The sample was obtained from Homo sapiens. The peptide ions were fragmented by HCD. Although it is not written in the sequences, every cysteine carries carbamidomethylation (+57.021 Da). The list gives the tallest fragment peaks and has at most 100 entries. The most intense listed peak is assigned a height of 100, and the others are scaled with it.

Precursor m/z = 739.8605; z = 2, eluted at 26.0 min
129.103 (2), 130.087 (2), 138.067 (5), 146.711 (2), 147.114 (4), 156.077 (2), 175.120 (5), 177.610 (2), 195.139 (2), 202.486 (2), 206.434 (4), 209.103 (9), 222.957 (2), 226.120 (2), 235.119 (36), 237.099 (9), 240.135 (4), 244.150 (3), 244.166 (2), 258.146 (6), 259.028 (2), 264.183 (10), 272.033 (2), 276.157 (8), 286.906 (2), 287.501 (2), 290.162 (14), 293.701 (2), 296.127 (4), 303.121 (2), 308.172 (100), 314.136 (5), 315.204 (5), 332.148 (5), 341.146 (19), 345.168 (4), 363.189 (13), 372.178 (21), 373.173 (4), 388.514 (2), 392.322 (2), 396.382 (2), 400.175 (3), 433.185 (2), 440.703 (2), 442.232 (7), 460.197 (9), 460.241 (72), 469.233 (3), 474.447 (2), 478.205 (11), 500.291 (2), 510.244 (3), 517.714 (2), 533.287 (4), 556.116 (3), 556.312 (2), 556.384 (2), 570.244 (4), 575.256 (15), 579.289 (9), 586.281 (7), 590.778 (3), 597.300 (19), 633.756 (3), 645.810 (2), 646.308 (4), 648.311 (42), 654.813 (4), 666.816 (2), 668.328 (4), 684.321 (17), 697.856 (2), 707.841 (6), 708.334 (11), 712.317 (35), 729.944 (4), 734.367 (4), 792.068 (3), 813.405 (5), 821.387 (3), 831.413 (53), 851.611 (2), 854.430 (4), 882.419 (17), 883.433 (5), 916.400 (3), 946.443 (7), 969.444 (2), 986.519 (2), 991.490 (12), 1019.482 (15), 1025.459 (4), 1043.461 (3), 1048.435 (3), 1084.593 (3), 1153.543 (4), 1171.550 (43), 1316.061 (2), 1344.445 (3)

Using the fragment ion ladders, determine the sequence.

In neutral form, the 2+ precursor at m/z 739.8605 has a mass of 1477.706 Da.

y ions in order from the C-terminus, measured from water plus a proton (19.018):
y1 147.114: +128.096 = K
y2 276.157: +129.043 = E
y3 363.189: +87.032 = S
y4 460.241: +97.052 = P
y5 597.300: +137.059 = H
y6 734.367: +137.067 = H
y7 831.413: +97.046 = P
y8 946.443: +115.030 = D
y10 1171.550: +225.107 = a gap that may be P + Q (this step gives no order)
Mass difference, last y ion to MH+: 307.16 = residues left unassigned

Starting from a proton (1.007), the b series reads from the N-terminus:
b? 308.172: +307.165 = residues left unassigned
b? 533.287: +225.115 = a gap that may be P + Q (this step gives no order)
b? 648.311: +115.024 = D
b? 882.419: +234.108 = a gap that may be A + Y, or F + S, or H + P (this step gives no order)
b? 1019.482: +137.063 = H

The steps fix <307.165><225.115>DPHHPSEK, where a mass stands for residues that they leave open.

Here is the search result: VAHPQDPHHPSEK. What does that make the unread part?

VAH accounts for the 307.165 gap (calc. 307.164).
PQ accounts for the 225.115 gap (calc. 225.111).
Calculated mass 1477.706 Da; observed 1477.706 Da.

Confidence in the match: 99%
Fragment assignments: 147.114 y1, 276.157 y2, 363.189 y3, 460.241 y4, 597.300 y5, 734.367 y6, 831.413 y7, 946.443 y8, 1171.550 y10, 586.281 y10++, 654.813 y11++, 308.172 b3, 533.287 b5, 648.311 b6, 882.419 b8, 1019.482 b9, 510.244 b9++, 666.816 b12++, 129.103 y1-H2O, 130.087 y1-NH3, 258.146 y2-H2O, 442.232 y4-H2O, 579.289 y5-H2O, 813.405 y7-H2O, 1153.543 y10-H2O, 645.810 y11-H2O++, 290.162 b3-H2O, 854.430 a8, 991.490 a9, 209.103 int(AH), 226.120 int(PQ), 235.119 int(HP), 296.127 int(PSE-H2O), 314.136 int(PSE), 341.146 int(PQD), 372.178 int(PHH), 469.233 int(PHHP), 478.205 int(HPQD), 575.256 int(PQDPH), 712.317 int(PQDPHH)